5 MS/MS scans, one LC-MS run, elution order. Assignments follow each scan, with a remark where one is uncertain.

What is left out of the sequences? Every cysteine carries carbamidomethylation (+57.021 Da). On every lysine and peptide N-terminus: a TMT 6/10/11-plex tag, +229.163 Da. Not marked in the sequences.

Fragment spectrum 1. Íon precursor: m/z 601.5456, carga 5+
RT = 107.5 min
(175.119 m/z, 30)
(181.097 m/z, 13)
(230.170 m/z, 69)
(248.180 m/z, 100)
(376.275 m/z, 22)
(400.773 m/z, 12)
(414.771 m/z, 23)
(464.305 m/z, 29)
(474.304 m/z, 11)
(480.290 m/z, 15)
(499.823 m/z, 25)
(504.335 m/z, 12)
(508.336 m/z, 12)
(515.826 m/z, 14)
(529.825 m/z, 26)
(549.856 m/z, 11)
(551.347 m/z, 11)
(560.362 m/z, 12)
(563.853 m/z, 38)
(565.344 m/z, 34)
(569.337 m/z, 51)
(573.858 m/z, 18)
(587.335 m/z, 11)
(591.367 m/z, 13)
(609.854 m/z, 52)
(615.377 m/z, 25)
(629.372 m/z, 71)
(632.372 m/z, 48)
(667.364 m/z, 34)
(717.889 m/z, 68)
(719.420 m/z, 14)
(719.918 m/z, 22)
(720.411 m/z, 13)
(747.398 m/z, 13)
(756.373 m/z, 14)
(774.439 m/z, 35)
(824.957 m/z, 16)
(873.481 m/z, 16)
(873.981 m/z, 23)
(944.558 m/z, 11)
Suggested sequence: MPSGKVAQPTITDNKDGTVTVR with an M+1 precursor [99%]
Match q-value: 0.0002; Source protein: Filamin-A (FLNA, P21333); Location: 1810-1831; Observed mass: 3002.692 Da (M+1 peak)
Annotated peaks:
(175.119 m/z, 30) "y1"
(181.097 m/z, 13) "n/a"
(230.170 m/z, 69) "whole tag"
(248.180 m/z, 100) "n/a"
(376.275 m/z, 22) "n/a"
(400.773 m/z, 12) "n/a"
(414.771 m/z, 23) "n/a"
(464.305 m/z, 29) "n/a"
(474.304 m/z, 11) "y4"
(480.290 m/z, 15) "b5 2+"
(499.823 m/z, 25) "n/a"
(504.335 m/z, 12) "n/a"
(508.336 m/z, 12) "n/a"
(515.826 m/z, 14) "n/a"
(529.825 m/z, 26) "b6 2+"
(549.856 m/z, 11) "n/a"
(551.347 m/z, 11) "n/a"
(560.362 m/z, 12) "n/a"
(563.853 m/z, 38) "n/a"
(565.344 m/z, 34) "b7 2+"
(569.337 m/z, 51) "n/a"
(573.858 m/z, 18) "n/a"
(587.335 m/z, 11) "DNK internal"
(591.367 m/z, 13) "n/a"
(609.854 m/z, 52) "y9 2+"
(615.377 m/z, 25) "n/a"
(629.372 m/z, 71) "b8 2+"
(632.372 m/z, 48) "y6"
(667.364 m/z, 34) "y10 2+"
(717.889 m/z, 68) "y11 2+"
(719.420 m/z, 14) "b10-H2O 2+"
(719.918 m/z, 22) "b10-H2O 2+ isotope"
(720.411 m/z, 13) "n/a"
(747.398 m/z, 13) "y7"
(756.373 m/z, 14) "n/a"
(774.439 m/z, 35) "y12 2+"
(824.957 m/z, 16) "y13 2+"
(873.481 m/z, 16) "y14 2+"
(873.981 m/z, 23) "y14 2+ isotope"
(944.558 m/z, 11) "n/a"

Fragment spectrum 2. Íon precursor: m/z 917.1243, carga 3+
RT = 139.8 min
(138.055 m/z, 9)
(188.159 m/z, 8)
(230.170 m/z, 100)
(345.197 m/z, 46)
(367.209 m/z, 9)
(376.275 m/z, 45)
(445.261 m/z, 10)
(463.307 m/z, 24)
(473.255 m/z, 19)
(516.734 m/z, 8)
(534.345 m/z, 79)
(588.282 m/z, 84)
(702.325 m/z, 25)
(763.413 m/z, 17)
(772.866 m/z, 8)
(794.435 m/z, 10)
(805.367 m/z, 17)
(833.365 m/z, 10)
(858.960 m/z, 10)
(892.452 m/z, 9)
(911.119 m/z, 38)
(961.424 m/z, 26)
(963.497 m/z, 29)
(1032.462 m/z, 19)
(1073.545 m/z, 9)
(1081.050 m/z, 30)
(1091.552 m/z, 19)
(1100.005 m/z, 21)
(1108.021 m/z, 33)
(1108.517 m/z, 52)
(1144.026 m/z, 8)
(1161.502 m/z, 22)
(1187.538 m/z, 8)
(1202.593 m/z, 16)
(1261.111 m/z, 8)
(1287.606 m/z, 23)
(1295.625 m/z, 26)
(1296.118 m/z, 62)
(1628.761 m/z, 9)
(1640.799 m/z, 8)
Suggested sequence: DQDNMQAELNRLQAENDASK with an M+1 precursor [99%]
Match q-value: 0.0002; Source protein: Kinesin-1 heavy chain (KIF5B, P33176); Location: 466-485; Observed mass: 2748.351 Da (M+1 peak)
Annotated peaks:
(138.055 m/z, 9) "n/a"
(188.159 m/z, 8) "n/a"
(230.170 m/z, 100) "whole tag"
(345.197 m/z, 46) "b1"
(367.209 m/z, 9) "n/a"
(376.275 m/z, 45) "y1"
(445.261 m/z, 10) "a2"
(463.307 m/z, 24) "y2"
(473.255 m/z, 19) "b2"
(516.734 m/z, 8) "n/a"
(534.345 m/z, 79) "y3"
(588.282 m/z, 84) "b3"
(702.325 m/z, 25) "b4"
(763.413 m/z, 17) "y5"
(772.866 m/z, 8) "b11 2+"
(794.435 m/z, 10) "y12 2+"
(805.367 m/z, 17) "a5"
(833.365 m/z, 10) "b5"
(858.960 m/z, 10) "y13 2+"
(892.452 m/z, 9) "y6"
(911.119 m/z, 38) "parent-NH3 3+"
(961.424 m/z, 26) "b6"
(963.497 m/z, 29) "y7"
(1032.462 m/z, 19) "b7"
(1073.545 m/z, 9) "y8-H2O"
(1081.050 m/z, 30) "y17 2+"
(1091.552 m/z, 19) "y8"
(1100.005 m/z, 21) "n/a"
(1108.021 m/z, 33) "b17 2+"
(1108.517 m/z, 52) "b17 2+ isotope"
(1144.026 m/z, 8) "n/a"
(1161.502 m/z, 22) "b8"
(1187.538 m/z, 8) "n/a"
(1202.593 m/z, 16) "y19 2+"
(1261.111 m/z, 8) "n/a"
(1287.606 m/z, 23) "n/a"
(1295.625 m/z, 26) "n/a"
(1296.118 m/z, 62) "n/a"
(1628.761 m/z, 9) "n/a"
(1640.799 m/z, 8) "b12-NH3"

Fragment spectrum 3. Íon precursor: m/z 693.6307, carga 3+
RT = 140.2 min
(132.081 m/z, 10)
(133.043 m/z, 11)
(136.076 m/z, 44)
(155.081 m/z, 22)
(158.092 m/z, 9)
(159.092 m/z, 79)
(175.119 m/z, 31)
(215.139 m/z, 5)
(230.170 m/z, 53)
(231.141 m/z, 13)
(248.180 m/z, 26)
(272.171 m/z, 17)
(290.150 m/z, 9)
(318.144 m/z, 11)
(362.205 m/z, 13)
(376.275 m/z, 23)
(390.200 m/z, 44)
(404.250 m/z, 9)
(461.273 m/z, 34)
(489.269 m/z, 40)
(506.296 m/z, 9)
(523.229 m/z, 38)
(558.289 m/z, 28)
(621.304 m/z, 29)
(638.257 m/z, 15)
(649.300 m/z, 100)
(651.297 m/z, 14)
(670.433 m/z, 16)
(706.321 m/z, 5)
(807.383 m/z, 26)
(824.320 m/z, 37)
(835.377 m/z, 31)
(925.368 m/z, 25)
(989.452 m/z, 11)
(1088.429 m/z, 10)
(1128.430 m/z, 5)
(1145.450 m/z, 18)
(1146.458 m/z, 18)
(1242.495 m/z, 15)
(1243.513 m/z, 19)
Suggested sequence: CVCWPGYTGEDCSTR with an M+2 precursor [99%]
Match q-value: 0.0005; Source protein: Tenascin-X (TNXB, P22105); Location: 357-371; Observed mass: 2077.870 Da (M+2 peak)
Annotated peaks:
(132.081 m/z, 10) "n/a"
(133.043 m/z, 11) "immonium C(cam)"
(136.076 m/z, 44) "immonium Y"
(155.081 m/z, 22) "PG internal"
(158.092 m/z, 9) "y1-NH3"
(159.092 m/z, 79) "immonium W"
(175.119 m/z, 31) "y1"
(215.139 m/z, 5) "n/a"
(230.170 m/z, 53) "whole tag"
(231.141 m/z, 13) "n/a"
(248.180 m/z, 26) "n/a"
(272.171 m/z, 17) "n/a"
(290.150 m/z, 9) "n/a"
(318.144 m/z, 11) "PGY internal"
(362.205 m/z, 13) "a1"
(376.275 m/z, 23) "n/a"
(390.200 m/z, 44) "b1"
(404.250 m/z, 9) "n/a"
(461.273 m/z, 34) "a2"
(489.269 m/z, 40) "b2"
(506.296 m/z, 9) "n/a"
(523.229 m/z, 38) "y4"
(558.289 m/z, 28) "n/a"
(621.304 m/z, 29) "a3"
(638.257 m/z, 15) "y5"
(649.300 m/z, 100) "b3"
(651.297 m/z, 14) "n/a"
(670.433 m/z, 16) "n/a"
(706.321 m/z, 5) "n/a"
(807.383 m/z, 26) "a4"
(824.320 m/z, 37) "y7"
(835.377 m/z, 31) "b4"
(925.368 m/z, 25) "y8"
(989.452 m/z, 11) "b6"
(1088.429 m/z, 10) "y9"
(1128.430 m/z, 5) "y10-NH3"
(1145.450 m/z, 18) "y10"
(1146.458 m/z, 18) "y10 isotope"
(1242.495 m/z, 15) "y11"
(1243.513 m/z, 19) "n/a"

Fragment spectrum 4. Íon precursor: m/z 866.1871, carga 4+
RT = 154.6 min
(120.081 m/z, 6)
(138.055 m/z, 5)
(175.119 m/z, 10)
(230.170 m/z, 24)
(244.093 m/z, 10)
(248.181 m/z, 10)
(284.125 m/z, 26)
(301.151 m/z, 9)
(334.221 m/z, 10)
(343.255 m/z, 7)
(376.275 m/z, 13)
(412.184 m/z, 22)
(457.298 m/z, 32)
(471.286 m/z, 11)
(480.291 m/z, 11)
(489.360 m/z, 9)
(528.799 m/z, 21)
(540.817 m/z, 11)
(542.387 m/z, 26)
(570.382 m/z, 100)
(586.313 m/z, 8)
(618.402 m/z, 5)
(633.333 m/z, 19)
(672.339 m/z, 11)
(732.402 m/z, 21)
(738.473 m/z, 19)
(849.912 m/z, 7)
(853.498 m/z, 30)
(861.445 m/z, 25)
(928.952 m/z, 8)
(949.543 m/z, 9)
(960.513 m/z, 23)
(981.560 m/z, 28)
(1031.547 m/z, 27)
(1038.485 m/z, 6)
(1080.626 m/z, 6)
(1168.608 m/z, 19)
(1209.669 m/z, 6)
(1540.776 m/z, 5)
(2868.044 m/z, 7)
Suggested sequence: LNIPADQVELSM[+15.9949]GMSADFQHAVEVGSTNVR with an M+1 precursor [45%]; alternatively LNIPADQVELSMGM[+15.9949]SADFQHAVEVGSTNVR with an M+1 precursor [45%]
Localization is not certain.
Source protein: Pyridoxal phosphate homeostasis protein (PLPBP, O94903); Location: 212-241; Observed mass: 3460.719 Da (M+1 peak)
Annotated peaks (first sequence):
(120.081 m/z, 6) "immonium F"
(138.055 m/z, 5) "n/a"
(175.119 m/z, 10) "y1"
(230.170 m/z, 24) "whole tag"
(244.093 m/z, 10) "DQ internal"
(248.181 m/z, 10) "n/a"
(284.125 m/z, 26) "PAD internal"
(301.151 m/z, 9) "n/a"
(334.221 m/z, 10) "n/a"
(343.255 m/z, 7) "b1"
(376.275 m/z, 13) "n/a"
(412.184 m/z, 22) "PADQ internal"
(457.298 m/z, 32) "b2"
(471.286 m/z, 11) "n/a"
(480.291 m/z, 11) "n/a"
(489.360 m/z, 9) "n/a"
(528.799 m/z, 21) "n/a"
(540.817 m/z, 11) "n/a"
(542.387 m/z, 26) "a3"
(570.382 m/z, 100) "b3"
(586.313 m/z, 8) "n/a"
(618.402 m/z, 5) "n/a"
(633.333 m/z, 19) "y6"
(672.339 m/z, 11) "n/a"
(732.402 m/z, 21) "y7"
(738.473 m/z, 19) "b5"
(849.912 m/z, 7) "y16-H2O 2+"
(853.498 m/z, 30) "b6"
(861.445 m/z, 25) "y8"
(928.952 m/z, 8) "n/a"
(949.543 m/z, 9) "n/a"
(960.513 m/z, 23) "y9"
(981.560 m/z, 28) "b7"
(1031.547 m/z, 27) "y10"
(1038.485 m/z, 6) "n/a"
(1080.626 m/z, 6) "b8"
(1168.608 m/z, 19) "y11"
(1209.669 m/z, 6) "b9"
(1540.776 m/z, 5) "n/a"
(2868.044 m/z, 7) "n/a"

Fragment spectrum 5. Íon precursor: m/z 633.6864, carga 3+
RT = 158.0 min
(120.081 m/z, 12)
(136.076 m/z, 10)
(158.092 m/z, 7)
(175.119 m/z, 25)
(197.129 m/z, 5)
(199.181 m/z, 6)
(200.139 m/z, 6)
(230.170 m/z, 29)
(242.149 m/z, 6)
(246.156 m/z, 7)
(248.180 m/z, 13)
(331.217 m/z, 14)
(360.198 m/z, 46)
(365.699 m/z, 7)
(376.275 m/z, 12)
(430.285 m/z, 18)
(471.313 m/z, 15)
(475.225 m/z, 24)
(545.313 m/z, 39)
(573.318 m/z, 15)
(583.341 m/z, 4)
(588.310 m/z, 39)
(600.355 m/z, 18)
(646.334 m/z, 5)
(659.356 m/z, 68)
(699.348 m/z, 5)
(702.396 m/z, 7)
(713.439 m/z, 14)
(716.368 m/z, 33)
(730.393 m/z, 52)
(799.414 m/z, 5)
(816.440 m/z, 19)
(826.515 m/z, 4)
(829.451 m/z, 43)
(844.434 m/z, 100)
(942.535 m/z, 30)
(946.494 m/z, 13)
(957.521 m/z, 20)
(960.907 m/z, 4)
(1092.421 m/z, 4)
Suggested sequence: TVDNANILLQIDNAR [99%]
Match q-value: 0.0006; Source protein: Keratin, type I cytoskeletal 17 (KRT17, Q04695); Location: 149-163; Observed mass: 1898.037 Da; Cleavage: one end was not made by the enzyme
Annotated peaks:
(120.081 m/z, 12) "n/a"
(136.076 m/z, 10) "n/a"
(158.092 m/z, 7) "y1-NH3"
(175.119 m/z, 25) "y1"
(197.129 m/z, 5) "n/a"
(199.181 m/z, 6) "n/a"
(200.139 m/z, 6) "n/a"
(230.170 m/z, 29) "whole tag"
(242.149 m/z, 6) "LQ internal"
(246.156 m/z, 7) "y2"
(248.180 m/z, 13) "n/a"
(331.217 m/z, 14) "b1"
(360.198 m/z, 46) "y3"
(365.699 m/z, 7) "n/a"
(376.275 m/z, 12) "n/a"
(430.285 m/z, 18) "b2"
(471.313 m/z, 15) "n/a"
(475.225 m/z, 24) "y4"
(545.313 m/z, 39) "b3"
(573.318 m/z, 15) "n/a"
(583.341 m/z, 4) "n/a"
(588.310 m/z, 39) "y5"
(600.355 m/z, 18) "n/a"
(646.334 m/z, 5) "n/a"
(659.356 m/z, 68) "b4"
(699.348 m/z, 5) "n/a"
(702.396 m/z, 7) "a5"
(713.439 m/z, 14) "n/a"
(716.368 m/z, 33) "y6"
(730.393 m/z, 52) "b5"
(799.414 m/z, 5) "n/a"
(816.440 m/z, 19) "a6"
(826.515 m/z, 4) "n/a"
(829.451 m/z, 43) "y7"
(844.434 m/z, 100) "b6"
(942.535 m/z, 30) "y8"
(946.494 m/z, 13) "n/a"
(957.521 m/z, 20) "b7"
(960.907 m/z, 4) "n/a"
(1092.421 m/z, 4) "n/a"

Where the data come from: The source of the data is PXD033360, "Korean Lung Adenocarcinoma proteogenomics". Taxonomy: Homo sapiens. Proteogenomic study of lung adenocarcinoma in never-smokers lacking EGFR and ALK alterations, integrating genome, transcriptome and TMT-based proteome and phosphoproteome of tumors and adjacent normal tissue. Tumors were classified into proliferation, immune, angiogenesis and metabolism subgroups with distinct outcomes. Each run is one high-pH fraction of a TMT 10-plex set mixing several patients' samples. The sample: material: lung tissue; clinical group: never-smoker lung adenocarcinoma without EGFR or ALK alteration; extract: tryptic peptides, high-pH reversed-phase fraction, global proteome; fraction: 16. Cleavage enzyme: trypsin. Setup: Q Exactive, HCD.